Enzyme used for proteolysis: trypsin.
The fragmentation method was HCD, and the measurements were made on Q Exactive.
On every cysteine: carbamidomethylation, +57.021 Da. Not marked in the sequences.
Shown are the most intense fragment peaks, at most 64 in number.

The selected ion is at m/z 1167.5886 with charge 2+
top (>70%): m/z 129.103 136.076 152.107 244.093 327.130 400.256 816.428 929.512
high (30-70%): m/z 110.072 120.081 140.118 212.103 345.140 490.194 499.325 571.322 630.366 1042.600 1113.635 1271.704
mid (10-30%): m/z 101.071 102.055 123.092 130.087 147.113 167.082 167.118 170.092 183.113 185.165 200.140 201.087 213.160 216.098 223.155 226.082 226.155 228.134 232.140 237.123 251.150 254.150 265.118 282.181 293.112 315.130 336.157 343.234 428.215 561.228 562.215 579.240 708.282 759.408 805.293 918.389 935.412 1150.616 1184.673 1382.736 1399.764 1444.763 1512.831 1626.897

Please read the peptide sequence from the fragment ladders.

The 2+ precursor ion, m/z 1167.5886, has neutral mass 2333.163 Da.

y ladder, starting at 19.018 for water plus a proton, read from the C-terminus:
y1 147.113: +128.095 = K
y(n) 343.234: +196.121 = possibly P + V
y(n) 400.256: +57.022 = G
y(n) 499.325: +99.069 = V
y(n) 630.366: +131.041 = M
y(n) 759.408: +129.042 = E
y(n) 816.428: +57.020 = G
y(n) 929.512: +113.084 = L/I
y(n) 1042.600: +113.088 = L/I
y(n) 1113.635: +71.035 = A
y(n) 1184.673: +71.038 = A
y(n) 1271.704: +87.031 = S
y(n) 1399.764: +128.060 = Q
y(n) 1626.897: +227.133 = possibly A + R, or L/I + N, or Q + V
Step from the final y ion to the whole peptide (MH+): 707.27 = a gap of unknown composition

Here is the b series, read from the N-terminus and starting from a proton (1.007):
b2 244.093: +243.086 = possibly D + Q, or E + N, or G + W
b3 345.140: +101.047 = T
b5 579.240: +234.100 = possibly A + Y, or F + S, or H + P
b6 708.282: +129.042 = E
b8 935.412: +227.130 = possibly A + R, or L/I + N, or Q + V

The steps fix (243.086 Da)T(234.100 Da)E(227.130 Da)QSAALLGEMVG(196.121 Da)K, where a mass stands for residues that they leave open. Any L could be I.

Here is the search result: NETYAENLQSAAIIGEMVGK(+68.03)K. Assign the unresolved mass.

NE weighs 243.086, for the gap of 243.086.
YA weighs 234.100, for the gap of 234.100.
NL weighs 227.127, for the gap of 227.130.
K(+68.03) weighs 196.121, for the gap of 196.121.
Peptide mass: 2333.157 Da (calculated).

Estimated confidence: 0.99
Labelled peaks:
y1	147.113
y2	343.234
y3	400.256
y4	499.325
y5	630.366
y6	759.408
y7	816.428
y8	929.512
y9	1042.600
y10	1113.635
y11	1184.673
y12	1271.704
y13	1399.764
y15	1626.897
b2	244.093
b3	345.140
b5	579.240
b6	708.282
b8	935.412
y1-H2O	129.103
y1-NH3	130.087
y13-NH3	1382.736
b2-H2O	226.082
b3-H2O	327.130
b4-H2O	490.194
b5-H2O	561.228
b5-NH3	562.215
b8-NH3	918.389
a2	216.098
int NL-CO	200.140
int AE	201.087
int GK(+68.03)-CO	226.155
int NL	228.134
int TY-CO	237.123
int GK(+68.03)	254.150
int TY	265.118
int AEN	315.130
int TYA	336.157
int AENL	428.215
imm Q	101.071
imm E	102.055
imm Y	136.076